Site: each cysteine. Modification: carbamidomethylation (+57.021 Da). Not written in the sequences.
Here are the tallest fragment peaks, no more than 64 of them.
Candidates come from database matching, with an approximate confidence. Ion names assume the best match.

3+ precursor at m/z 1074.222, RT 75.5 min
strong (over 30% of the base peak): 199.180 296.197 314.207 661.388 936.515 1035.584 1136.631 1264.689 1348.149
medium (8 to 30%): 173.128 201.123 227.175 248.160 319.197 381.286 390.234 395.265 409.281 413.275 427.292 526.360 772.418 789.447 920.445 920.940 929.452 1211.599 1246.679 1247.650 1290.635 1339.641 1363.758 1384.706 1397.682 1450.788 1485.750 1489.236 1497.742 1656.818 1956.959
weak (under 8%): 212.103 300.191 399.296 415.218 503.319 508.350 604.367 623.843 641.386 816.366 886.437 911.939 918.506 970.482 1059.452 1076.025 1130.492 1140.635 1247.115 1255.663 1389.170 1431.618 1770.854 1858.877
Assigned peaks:
248.160: y2 +TK
319.197: y3 +A
390.234: y4 +A
503.319: y5 +L
604.367: y6 +T
661.388: y7 +G
789.447: y8 +Q
936.515: y9 +F
1035.584: y10 +V
1136.631: y11 +T
1264.689: y12 +Q
1363.758: y13 +V
1450.788: y14 +S
1211.599: y23^2+
1247.115: y24^2+ +A
1290.635: y25^2+ +S
1348.149: y26^2+ +D
1397.682: y27^2+ +V
1497.742: y29^2+ +SL
227.175: b2 +LL
314.207: b3 +S
427.292: b4 +L
526.360: b5 +V
641.386: b6 +D
1140.635: b11
1255.663: b12 +D
1384.706: b13 +E
1485.750: b14 +T
1656.818: b16 +GN
1770.854: b17 +N
929.452: b18^2+ +S
1956.959: b19 +V
772.418: y8-17
918.506: y9-18
1246.679: y12-18
623.843: y12-18^2+
1339.641: y26-17^2+
1389.170: y27-17^2+
1489.236: y29-17^2+
296.197: b3-18
409.281: b4-18
508.350: b5-18
920.445: b18-18^2+
920.940: b18-17^2+
199.180: a2
399.296: a4
173.128: internal LS-28
201.123: internal LS
300.191: internal SLV
413.275: internal LSLV
415.218: internal SLVD
Hits: {"LLSLVDSAGQRDETGNNSVQTVFQGTLAATK": 0.99}
Modifications: none | Chemical formula: C136H226N40O50 | Matched intensity: 89% | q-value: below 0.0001 | Protein: E3 ubiquitin-protein ligase RNF213 (RNF213, Q63HN8) | Position in protein: 881-911

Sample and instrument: The analysed material came from Homo sapiens. Sample details: strain: U2OS; material: cells; genotype: overexpression of TMEM55B-GFP; extract: GFP immunoprecipitation, gel bands. Protease: trypsin. Fragmentation: HCD; instrument: Orbitrap Fusion Lumos.